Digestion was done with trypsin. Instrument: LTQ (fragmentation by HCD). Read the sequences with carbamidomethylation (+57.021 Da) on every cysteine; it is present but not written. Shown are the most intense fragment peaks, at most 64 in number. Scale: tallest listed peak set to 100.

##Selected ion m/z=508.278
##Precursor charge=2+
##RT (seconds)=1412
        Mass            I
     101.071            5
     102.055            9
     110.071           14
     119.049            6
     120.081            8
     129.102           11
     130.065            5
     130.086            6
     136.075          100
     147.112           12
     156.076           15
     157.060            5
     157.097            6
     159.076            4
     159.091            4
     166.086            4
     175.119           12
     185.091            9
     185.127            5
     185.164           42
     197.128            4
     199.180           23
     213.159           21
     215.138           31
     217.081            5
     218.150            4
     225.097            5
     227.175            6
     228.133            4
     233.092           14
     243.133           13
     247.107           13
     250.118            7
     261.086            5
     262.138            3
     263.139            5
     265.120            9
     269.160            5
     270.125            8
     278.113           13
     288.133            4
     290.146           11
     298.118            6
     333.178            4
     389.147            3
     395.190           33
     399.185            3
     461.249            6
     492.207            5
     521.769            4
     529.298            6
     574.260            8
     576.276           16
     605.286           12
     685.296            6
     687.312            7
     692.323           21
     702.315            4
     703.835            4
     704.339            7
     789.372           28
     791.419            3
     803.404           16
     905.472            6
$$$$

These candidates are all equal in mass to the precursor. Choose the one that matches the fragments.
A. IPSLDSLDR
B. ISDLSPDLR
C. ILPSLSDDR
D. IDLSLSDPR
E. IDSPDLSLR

The answer is C. b and y ions with a match: 3 for A, 1 for B, 8 for C, 1 for D and 1 for E.

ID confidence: good, 90%
Labelled peaks: y7^2 at 395.190, y7 at 789.372, a2 at 199.180, y6 at 692.323, y1 at 175.119, y5 at 605.286, y2 at 290.146, b2 at 227.175, y4 at 492.207